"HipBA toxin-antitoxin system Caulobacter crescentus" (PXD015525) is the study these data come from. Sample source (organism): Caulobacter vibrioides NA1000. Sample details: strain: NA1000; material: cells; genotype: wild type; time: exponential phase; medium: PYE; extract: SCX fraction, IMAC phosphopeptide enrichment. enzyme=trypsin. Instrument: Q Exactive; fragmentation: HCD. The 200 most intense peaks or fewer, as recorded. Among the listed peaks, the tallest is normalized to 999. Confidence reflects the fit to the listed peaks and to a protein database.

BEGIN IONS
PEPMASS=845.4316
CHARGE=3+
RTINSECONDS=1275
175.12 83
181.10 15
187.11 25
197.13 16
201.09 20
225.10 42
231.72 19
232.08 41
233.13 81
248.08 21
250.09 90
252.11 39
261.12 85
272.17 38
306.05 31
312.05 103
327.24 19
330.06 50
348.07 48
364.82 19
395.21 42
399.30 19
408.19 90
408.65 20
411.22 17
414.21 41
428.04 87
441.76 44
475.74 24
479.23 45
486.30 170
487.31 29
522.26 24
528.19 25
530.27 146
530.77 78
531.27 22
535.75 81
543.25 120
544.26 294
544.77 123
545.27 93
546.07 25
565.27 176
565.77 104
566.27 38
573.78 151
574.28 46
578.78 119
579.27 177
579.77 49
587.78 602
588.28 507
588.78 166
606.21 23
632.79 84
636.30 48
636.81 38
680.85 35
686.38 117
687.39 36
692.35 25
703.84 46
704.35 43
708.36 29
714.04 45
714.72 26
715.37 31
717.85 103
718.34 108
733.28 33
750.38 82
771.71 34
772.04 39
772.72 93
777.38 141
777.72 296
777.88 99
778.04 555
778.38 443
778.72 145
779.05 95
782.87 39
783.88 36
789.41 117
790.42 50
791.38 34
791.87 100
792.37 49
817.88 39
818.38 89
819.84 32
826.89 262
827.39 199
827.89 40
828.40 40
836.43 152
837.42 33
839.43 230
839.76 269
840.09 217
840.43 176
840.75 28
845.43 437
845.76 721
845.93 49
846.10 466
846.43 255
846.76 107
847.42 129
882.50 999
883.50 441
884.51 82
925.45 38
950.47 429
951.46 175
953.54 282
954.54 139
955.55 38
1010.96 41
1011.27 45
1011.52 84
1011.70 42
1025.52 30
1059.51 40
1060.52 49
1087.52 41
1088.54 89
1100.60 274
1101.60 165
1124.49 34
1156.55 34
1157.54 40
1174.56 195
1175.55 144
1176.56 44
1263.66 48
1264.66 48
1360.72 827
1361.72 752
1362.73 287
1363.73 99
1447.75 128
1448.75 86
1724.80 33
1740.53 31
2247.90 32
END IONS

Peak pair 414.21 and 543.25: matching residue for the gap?
Observed difference: 129.04. Matching residue: glutamate (E). Residue mass: 129.04.

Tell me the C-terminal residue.
Arginine, written R.

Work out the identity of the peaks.
175.12 [y1]; 486.30 [y4]; 686.38 [y6]; 882.50 [y8]; 441.76 [y8^2]; 953.54 [y9]; 1100.60 [y10]; 1263.66 [y11]; 1360.72 [y12]; 1447.75 [y13]; 201.09 [b2]; 414.21 [b4]; 543.25 [b5]; 836.43 [b8]; 950.47 [b9]; 475.74 [b9^2]; 1087.52 [b10]; 544.26 [b10^2]; 1174.56 [b11]; 587.78 [b11^2]; 636.30 [b12^2]; 717.85 [b13^2]; 791.38 [b14^2]; 826.89 [b15^2]; 715.37 [y13-H2O^2]; 535.75 [b10-NH3^2]; 1156.55 [b11-H2O]; 1157.54 [b11-NH3]; 578.78 [b11-H2O^2]; 579.27 [b11-NH3^2]; 782.87 [b14-NH3^2]; 817.88 [b15-H2O^2]; 818.38 [b15-NH3^2]; 839.43 [precursor-H2O^3]; 845.43 [precursor^3]; 197.13 [int. PV]; 225.10 [int. HS]; 233.13 [int. PY-CO]; 252.11 [int. NH]; 261.12 [int. PY]; 408.19 [int. PYF]; 479.23 [int. PYFA]; 487.31 [y4 13C]; 544.77 [b10^2 13C]; 545.27 [b10^2 13C2]; 579.77 [b11-NH3^2 13C]; 588.28 [b11^2 13C]; 588.78 [b11^2 13C2]; 636.81 [b12^2 13C]; 718.34 [b13^2 13C]; 827.39 [b15^2 13C]; 827.89 [b15^2 13C2]; 839.76 [precursor-H2O^3 13C]; 840.09 [precursor-H2O^3 13C2]; 840.43 [precursor-H2O^3 13C3]; 845.76 [precursor^3 13C]; 846.10 [precursor^3 13C2]; 846.43 [precursor^3 13C3]; 883.50 [y8 13C]; 884.51 [y8 13C2]; 951.46 [b9 13C]; 954.54 [y9 13C]; 955.55 [y9 13C2]; 1101.60 [y10 13C]; 1175.55 [b11 13C]; 1176.56 [b11 13C2]; 1264.66 [y11 13C]; 1361.72 [y12 13C]; 1362.73 [y12 13C2]; 1363.73 [y12 13C3]; 1448.75 [y13 13C]

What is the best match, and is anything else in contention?
AEGREPPVNHSPYFAPVAEPTIR
Match confidence: secure, 99%
Runners-up: nothing close

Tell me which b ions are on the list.
b2, b4, b5, b8, b9, b10, b11, b12, b13, b14 and b15.